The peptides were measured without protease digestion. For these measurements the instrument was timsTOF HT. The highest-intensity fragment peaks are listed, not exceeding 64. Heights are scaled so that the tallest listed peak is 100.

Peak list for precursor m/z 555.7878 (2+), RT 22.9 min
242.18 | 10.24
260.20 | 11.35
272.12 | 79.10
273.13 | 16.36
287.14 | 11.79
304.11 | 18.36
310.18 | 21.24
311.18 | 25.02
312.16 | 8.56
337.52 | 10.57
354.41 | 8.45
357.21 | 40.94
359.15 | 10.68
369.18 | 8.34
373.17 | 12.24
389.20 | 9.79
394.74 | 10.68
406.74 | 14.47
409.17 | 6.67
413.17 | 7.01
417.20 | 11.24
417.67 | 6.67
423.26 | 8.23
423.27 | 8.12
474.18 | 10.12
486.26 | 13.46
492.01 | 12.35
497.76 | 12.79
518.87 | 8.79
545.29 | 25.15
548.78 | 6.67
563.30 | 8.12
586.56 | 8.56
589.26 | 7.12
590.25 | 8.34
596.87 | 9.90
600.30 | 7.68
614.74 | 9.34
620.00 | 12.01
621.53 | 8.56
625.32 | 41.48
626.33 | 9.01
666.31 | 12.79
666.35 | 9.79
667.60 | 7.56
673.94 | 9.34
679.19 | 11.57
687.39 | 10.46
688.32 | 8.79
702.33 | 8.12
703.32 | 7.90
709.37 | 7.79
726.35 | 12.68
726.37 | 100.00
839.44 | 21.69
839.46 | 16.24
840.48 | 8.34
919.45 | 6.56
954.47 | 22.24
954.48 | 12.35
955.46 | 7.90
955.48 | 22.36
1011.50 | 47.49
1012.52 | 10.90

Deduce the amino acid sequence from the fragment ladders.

The precursor appears at m/z 555.7878 with charge 2+; its neutral mass is 1109.561 Da.

y ions: C-terminus first, starting mass water plus a proton (19.018):
y2 310.18: +291.16 = tentatively K + Y, order unknown
y3 423.26: +113.08 = L/I
y5 625.32: +202.06 = tentatively A + M, or C + V, or D + S, order unknown
y6 726.37: +101.05 = T
y7 839.46: +113.09 = L/I
y8 954.48: +115.02 = D
y9 1011.50: +57.02 = G
Remaining mass between the last y ion and MH+: 99.07 = V

b series, reading in from the N-terminus, initial value a proton (1.007):
b ion 272.12: +271.11 = tentatively D + R, order unknown
b ion 486.26: +214.14 = tentatively L/I + T, order unknown
b ion 688.32: +202.06 = tentatively A + M, or C + V, or D + S, order unknown
Last b ion to whole peptide (MH+, less water): 404.24 = residues not identified by this step

What the steps support is VGDLT(202.06 Da)L(291.16 Da); they leave the rest open. I and L are not distinguished.

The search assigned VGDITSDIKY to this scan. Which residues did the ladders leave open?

SD weighs 202.059, for the gap of 202.06.
KY weighs 291.158, for the gap of 291.16.
Its calculated mass is 1109.560 Da, and the precursor gives 1109.561.

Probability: 99%
What each peak is: y2 +KY 310.18; y3 +I 423.26; y5 +SD 625.32; y6 +T 726.37; y7 +I 839.46; y8 +D 954.48; y9 +G 1011.50; b3 +VGD 272.12; b5 +IT 486.26; b7 +SD 688.32; int DITS 417.20